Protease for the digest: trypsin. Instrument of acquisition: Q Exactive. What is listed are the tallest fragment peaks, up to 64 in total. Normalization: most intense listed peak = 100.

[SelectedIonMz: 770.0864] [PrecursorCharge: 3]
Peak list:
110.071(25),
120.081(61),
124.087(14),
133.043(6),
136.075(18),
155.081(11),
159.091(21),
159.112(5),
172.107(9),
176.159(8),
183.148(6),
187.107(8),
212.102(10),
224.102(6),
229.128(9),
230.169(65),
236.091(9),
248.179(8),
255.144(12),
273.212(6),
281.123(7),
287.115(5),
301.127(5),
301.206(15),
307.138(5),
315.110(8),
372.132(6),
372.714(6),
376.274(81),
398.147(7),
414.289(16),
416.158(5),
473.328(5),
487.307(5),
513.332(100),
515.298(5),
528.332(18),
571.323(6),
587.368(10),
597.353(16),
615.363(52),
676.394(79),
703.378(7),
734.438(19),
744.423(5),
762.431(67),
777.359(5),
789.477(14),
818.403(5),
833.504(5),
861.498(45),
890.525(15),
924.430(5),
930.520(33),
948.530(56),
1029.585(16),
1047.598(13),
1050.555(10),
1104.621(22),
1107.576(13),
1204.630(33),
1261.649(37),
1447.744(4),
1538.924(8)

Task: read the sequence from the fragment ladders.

The precursor is at m/z 770.0864, its charge is 3+, and its neutral mass is 2307.237 Da.

y series read C-terminus first; origin at water plus a proton (19.018):
y1 376.274: +357.256 = K(+229.16)
y2 513.332: +137.058 = H
y3 676.394: +163.062 = Y
y4 789.477: +113.083 = L/I
y5 890.525: +101.048 = T
y6 1050.555: +160.030 = C(+57.02)
y7 1107.576: +57.021 = G
y8 1204.630: +97.054 = P
y9 1261.649: +57.019 = G
y(n) 1447.744: +186.095 = perhaps W, or S + V (order unknown)
The gap from the last y ion to the whole peptide (MH+) is 860.50, which corresponds to a gap of unknown composition

b ions read from the N-terminal end; the starting point is a proton (1.007):
b1 301.206: +300.199 = A with the terminal +229.16
b2 414.289: +113.083 = L/I
b3 528.332: +114.043 = N
b4 615.363: +87.031 = S
b5 762.431: +147.068 = F
b6 861.498: +99.067 = V
b7 948.530: +87.032 = S
b8 1047.598: +99.068 = V
b9 1104.621: +57.023 = G

With a calculated mass of 2307.245 Da, [TMT6plex]-AINSFVSVGPGC[Carbamidomethyl]TIYHK[TMT6plex] is the matched peptide. Caveat: nothing in these steps tells L from I.

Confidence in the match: 99%
Fragment assignments: 376.27 y1, 513.33 y2, 676.39 y3, 789.48 y4, 890.53 y5, 1050.56 y6, 1107.58 y7, 1204.63 y8, 1261.65 y9, 1447.74 y11, 301.21 b1, 414.29 b2, 528.33 b3, 615.36 b4, 762.43 b5, 861.50 b6, 948.53 b7, 1047.60 b8, 1104.62 b9, 597.35 b4-H2O, 744.42 b5-H2O, 930.52 b7-H2O, 1029.59 b8-H2O, 273.21 a1, 587.37 a4, 734.44 a5, 833.50 a6, 155.08 int(GP), 159.11 int(VS-CO), 187.11 int(VS), 212.10 int(GPG), 301.13 int(YH), 315.11 int(PGC[Carbamidomethyl]), 372.13 int(GPGC[Carbamidomethyl]), 416.16 int(PGC[Carbamidomethyl]T), 110.07 Imm-H, 120.08 Imm-F, 133.04 Imm-C(cam), 136.08 Imm-Y, 230.17 intact tag